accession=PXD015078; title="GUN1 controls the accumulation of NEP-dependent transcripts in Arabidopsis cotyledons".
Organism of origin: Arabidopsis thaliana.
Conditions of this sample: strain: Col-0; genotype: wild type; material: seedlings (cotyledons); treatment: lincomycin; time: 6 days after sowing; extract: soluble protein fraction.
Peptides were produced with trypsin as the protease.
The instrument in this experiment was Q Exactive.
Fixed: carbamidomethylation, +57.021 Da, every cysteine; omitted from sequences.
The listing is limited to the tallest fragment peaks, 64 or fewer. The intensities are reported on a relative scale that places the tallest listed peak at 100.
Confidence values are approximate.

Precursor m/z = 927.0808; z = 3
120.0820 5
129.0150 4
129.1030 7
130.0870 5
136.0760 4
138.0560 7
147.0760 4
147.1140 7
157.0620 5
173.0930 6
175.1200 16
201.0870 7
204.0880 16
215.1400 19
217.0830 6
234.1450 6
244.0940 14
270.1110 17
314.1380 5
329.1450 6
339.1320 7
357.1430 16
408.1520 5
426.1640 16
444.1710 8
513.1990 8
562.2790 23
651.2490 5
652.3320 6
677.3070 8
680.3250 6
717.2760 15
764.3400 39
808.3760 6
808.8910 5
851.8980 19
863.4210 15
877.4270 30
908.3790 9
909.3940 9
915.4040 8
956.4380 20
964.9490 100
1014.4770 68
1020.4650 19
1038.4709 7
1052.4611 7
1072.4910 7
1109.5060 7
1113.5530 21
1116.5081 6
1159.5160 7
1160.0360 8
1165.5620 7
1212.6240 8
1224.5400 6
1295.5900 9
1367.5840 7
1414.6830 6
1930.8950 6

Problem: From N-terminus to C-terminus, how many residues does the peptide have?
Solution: 26 residues.

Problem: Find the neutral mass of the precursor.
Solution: By the relation M = (m/z − 1.00728) × 3, M is 2778.221 Da.

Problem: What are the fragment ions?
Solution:
| m/z | ion |
|---|---|
| 175.1200 | y1 +R |
| 562.2790 | y4 +NCI |
| 677.3070 | y5 +D |
| 764.3400 | y6 +S |
| 877.4270 | y7 +L |
| 1014.4770 | y8 +H |
| 1113.5530 | y9 +V |
| 1212.6240 | y10 +V |
| 808.3760 | y14++ |
| 851.8980 | y15++ +S |
| 964.9490 | y17++ +PE |
| 1072.4910 | y19++ +SQ |
| 1159.5160 | y21++ +SS |
| 201.0870 | b2 +EA |
| 956.4380 | y17-NH3++ |
| 1020.4650 | y18-NH3++ |
| 270.1110 | b3-H2O |
| 357.1430 | b4-H2O |
| 444.1710 | b5-H2O |
| 173.0930 | a2 |
| 217.0830 | int(ES) |
| 314.1380 | int(PES) |
| 329.1450 | int(NDV) |

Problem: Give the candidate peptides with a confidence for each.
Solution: EASSSSSSQPESSSNDVVHLSDNCIR, near certain

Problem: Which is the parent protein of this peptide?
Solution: Iron-sulfur assembly protein IscA-like 2, mitochondrial (At5g03905, Q8LCY2), residues 34 to 59.

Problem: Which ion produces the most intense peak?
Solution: The ion y17++ gives the peak at m/z 964.9490; it corresponds to the last 17 residues (PESSSNDVVHLSDNCIR), charge 2+.